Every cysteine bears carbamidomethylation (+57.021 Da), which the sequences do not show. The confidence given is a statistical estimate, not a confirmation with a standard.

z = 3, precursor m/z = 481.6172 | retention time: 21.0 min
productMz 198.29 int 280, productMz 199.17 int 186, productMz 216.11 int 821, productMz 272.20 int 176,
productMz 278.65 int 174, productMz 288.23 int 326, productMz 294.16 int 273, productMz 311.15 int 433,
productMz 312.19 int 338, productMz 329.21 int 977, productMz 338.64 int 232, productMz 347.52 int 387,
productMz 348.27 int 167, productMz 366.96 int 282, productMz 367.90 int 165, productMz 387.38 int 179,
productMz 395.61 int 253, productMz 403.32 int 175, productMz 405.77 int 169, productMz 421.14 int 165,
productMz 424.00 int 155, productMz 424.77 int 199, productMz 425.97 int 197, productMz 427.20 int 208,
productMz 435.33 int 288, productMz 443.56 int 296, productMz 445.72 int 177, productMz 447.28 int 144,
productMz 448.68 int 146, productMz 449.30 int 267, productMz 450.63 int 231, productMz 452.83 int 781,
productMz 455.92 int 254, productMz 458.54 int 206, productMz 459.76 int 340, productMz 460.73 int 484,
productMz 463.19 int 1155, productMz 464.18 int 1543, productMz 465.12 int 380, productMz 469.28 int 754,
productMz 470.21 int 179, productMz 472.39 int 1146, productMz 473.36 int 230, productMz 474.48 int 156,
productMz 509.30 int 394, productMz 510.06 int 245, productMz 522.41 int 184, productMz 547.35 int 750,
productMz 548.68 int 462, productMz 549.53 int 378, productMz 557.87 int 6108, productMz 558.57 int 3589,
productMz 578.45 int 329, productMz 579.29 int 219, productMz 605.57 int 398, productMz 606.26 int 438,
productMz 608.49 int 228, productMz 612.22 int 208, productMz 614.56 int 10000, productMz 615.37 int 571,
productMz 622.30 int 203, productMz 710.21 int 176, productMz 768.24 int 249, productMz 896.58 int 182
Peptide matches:
1) SKLPLNDKSIATR	0.99
Mods: none; Monoisotopic mass: 1441.8253 Da; Precursor mass error: +3.1 ppm; Intensity explained: 46%; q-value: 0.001; From protein: Transketolase (Tb08.11J15.550, Q57YL8); Organism: Trypanosoma brucei; Residues the ladder does not order: S1-K2, L5-K8, S9-R13
Peak identities: y5 = 547.35 | y9++ = 509.30 | y10++ = 557.87 | y11++ = 614.56 | b2 = 216.11 | b8 = 896.58 | b3 or y3-H2O = 329.21

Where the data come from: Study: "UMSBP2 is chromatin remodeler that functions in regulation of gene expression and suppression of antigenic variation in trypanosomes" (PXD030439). The material is from Trypanosoma brucei. Recorded for this sample: material: cell lysate; treatment: affinity pull-down with TbUMSBP2 bait; extract: high-salt eluate, SDS-PAGE gel band, tryptic digest. Cleaved with trypsin. Fragmentation was carried out by CID, with LTQ Orbitrap as the instrument. MS2 resolution: low (0.5 m/z tolerance).